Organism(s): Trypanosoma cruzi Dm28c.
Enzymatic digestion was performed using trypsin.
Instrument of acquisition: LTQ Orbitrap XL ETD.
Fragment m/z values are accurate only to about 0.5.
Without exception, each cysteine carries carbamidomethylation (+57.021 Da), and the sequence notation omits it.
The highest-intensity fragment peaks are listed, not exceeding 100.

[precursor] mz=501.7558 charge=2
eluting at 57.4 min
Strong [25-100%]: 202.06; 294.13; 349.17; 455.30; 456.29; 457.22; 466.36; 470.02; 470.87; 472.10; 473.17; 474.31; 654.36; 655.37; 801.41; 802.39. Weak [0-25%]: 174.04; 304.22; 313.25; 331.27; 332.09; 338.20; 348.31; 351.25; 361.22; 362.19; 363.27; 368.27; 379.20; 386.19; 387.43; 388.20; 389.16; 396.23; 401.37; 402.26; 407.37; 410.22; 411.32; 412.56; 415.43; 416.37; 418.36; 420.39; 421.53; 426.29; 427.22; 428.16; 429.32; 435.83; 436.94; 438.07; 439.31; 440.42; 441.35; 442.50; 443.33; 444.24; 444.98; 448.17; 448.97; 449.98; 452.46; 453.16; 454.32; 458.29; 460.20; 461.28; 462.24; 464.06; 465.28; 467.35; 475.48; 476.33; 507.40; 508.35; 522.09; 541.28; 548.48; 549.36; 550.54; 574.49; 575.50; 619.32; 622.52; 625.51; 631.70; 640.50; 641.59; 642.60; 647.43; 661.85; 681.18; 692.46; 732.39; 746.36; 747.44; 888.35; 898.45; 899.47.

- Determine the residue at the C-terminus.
  Residue: lysine (K).

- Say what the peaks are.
  a2+ = 174.04, b2+ = 202.06, y2+ = 294.13, b3-NH3+ = 332.09, b3+ = 349.17, y6++ = 401.37, y4+ = 507.40, y5+ = 654.36, y5+ isotope = 655.37, y6+ = 801.41, y6+ isotope = 802.39

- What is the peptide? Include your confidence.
  NSFFNVFK (prob. 95%)

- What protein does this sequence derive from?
  Nucleosome assembly protein (TCDM_14158, V5BX23), residues 241 to 248.

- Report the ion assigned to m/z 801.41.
  The annotation at m/z 801.41 is y6+, which stands for the last 6 residues (FFNVFK), charge 1+.

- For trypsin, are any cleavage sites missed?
  Missed cleavages: none.

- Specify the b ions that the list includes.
  b2 and b3.